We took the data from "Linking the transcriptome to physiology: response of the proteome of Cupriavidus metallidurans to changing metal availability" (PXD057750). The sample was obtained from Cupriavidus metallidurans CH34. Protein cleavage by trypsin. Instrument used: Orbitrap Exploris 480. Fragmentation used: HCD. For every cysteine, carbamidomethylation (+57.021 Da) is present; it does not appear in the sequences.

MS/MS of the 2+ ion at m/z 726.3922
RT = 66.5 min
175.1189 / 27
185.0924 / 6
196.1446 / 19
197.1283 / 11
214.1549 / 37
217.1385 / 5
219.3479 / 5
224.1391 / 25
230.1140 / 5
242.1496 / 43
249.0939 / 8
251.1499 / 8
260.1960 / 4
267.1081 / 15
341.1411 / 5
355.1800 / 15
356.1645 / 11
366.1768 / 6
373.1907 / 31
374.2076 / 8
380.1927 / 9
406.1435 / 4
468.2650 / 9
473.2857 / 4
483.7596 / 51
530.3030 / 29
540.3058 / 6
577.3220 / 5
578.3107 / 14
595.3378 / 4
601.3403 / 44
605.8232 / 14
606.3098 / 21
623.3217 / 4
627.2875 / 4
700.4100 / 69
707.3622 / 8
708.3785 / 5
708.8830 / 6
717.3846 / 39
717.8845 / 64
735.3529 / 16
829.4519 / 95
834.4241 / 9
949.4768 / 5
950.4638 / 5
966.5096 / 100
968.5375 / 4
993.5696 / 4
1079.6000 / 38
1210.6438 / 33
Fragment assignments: y1 175.1189, a2 214.1549, b2-H2O 224.1391, b2 242.1496, int LH 251.1499, int HE 267.1081, b3-H2O 355.1800, b3-NH3 356.1645, int HEV 366.1768, b3 373.1907, int LHE 380.1927, b4-H2O 468.2650, y5 473.2857, y10(2+) 483.7596, y6 530.3030, y11(2+) 540.3058, y7 601.3403, y12(2+) 605.8232, b5-NH3 606.3098, y8 700.4100, parent-H2O(2+) 717.3846, parent-NH3(2+) 717.8845, b6-NH3 735.3529, y9 829.4519, b7-NH3 834.4241, y10-NH3 949.4768, y10 966.5096, y11 1079.6000, y12 1210.6438
Peptide call: QLMLHEVAGVGAAR - near certain, 99%
Calculated mass: 1450.7715 Da
Error: -1.1 ppm
Protein's organism: Cupriavidus metallidurans
Measured neutral mass: 1450.770 Da
Order not shown by the fragments: Q1-L2, V10-A13